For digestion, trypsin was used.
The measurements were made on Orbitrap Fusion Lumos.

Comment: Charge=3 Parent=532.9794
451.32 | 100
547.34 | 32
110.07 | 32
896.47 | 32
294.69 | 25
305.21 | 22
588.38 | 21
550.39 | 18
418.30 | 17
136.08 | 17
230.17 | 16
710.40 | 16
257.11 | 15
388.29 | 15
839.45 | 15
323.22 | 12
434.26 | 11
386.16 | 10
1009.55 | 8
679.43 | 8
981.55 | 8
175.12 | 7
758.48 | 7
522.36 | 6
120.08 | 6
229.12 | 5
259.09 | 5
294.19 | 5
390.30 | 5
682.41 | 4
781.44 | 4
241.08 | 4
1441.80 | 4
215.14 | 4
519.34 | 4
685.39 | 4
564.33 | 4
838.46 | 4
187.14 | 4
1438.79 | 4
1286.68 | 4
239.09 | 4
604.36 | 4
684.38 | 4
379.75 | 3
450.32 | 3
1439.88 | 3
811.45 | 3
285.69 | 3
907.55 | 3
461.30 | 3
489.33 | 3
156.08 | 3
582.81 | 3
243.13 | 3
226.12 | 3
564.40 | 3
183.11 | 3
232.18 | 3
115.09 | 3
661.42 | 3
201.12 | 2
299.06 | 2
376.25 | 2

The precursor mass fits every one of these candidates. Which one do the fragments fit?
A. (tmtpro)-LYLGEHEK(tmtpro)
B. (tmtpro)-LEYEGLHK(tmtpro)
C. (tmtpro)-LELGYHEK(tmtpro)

B.

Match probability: 0.99
Peak annotations: y1 = 451.32, b2 = 547.34, Imm-H = 110.07, b5 = 896.47, y2^2 = 294.69, tag ion = 305.21, y2 = 588.38, b1 = 418.30, Imm-Y = 136.08, b3 = 710.40, b4 = 839.45, b6 = 1009.55, a6 = 981.55, y4 = 758.48, a1 = 390.30, a3 = 682.41, a2 = 519.34, y4^2 = 379.75, a4 = 811.45